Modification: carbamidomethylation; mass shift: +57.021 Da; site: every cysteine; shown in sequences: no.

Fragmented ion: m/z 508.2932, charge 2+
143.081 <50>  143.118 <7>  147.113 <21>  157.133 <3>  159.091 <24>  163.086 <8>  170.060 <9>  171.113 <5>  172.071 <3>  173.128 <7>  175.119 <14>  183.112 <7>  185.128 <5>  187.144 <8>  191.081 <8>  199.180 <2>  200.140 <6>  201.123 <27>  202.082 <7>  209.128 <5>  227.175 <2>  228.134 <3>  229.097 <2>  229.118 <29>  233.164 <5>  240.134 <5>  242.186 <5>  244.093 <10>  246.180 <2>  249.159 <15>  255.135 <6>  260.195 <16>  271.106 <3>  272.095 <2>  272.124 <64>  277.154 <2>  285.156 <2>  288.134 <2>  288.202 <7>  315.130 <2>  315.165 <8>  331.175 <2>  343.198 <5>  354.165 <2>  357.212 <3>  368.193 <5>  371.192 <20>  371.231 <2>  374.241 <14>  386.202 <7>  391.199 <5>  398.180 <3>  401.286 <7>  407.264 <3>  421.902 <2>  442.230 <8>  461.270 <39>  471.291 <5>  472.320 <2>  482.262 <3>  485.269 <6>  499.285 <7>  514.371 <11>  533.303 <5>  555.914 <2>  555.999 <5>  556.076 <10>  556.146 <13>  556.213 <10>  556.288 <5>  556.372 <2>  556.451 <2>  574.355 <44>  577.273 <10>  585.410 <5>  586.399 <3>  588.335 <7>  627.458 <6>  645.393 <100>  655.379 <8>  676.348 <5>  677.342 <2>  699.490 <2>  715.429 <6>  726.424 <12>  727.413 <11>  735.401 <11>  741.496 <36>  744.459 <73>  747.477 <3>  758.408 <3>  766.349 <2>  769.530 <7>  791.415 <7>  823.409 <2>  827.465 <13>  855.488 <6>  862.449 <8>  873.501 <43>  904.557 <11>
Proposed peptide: [+43.0058]-VEVALSNIK
ID confidence: firm, 99%
Chemical formula: C44H78N12O15
Precursor mass error: +0.9 ppm
Explained intensity: 59%
From protein: Inhibitor of nuclear factor kappa-B kinase subunit alpha (CHUK, O15111)
Residues: 625-633
Species: Homo sapiens
Order not shown by the fragments: none
Peak identities: y6 (645.393) | y7 (744.459) | b2 (272.124) | b1 (143.081) | y5 (574.355) | y8 (873.501) | y4 (461.270) | internal EV (229.118) | internal LS (201.123) | y1 (147.113) | b3 (371.192) | y2 (260.195) | y3 (374.241) | b4 (442.230) | internal LSN (315.165) | internal ALSN (386.202) | internal VA-CO (143.118) | internal LS-CO (173.128) | internal SN (202.082) | precursor-H2O++ (499.285) | internal LS-H2O (183.112) | internal NI-CO (200.140) | y8-H2O (855.488) | internal VA (171.113) | y2-H2O (242.186) | internal AL (185.128) | a3 (343.198) | internal AL-CO (157.133) | y3-NH3 (357.212) | internal NI (228.134) | internal VALS (371.231)

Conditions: Sample organism: Homo sapiens. The sample was digested using trypsin. Fragmentation = HCD.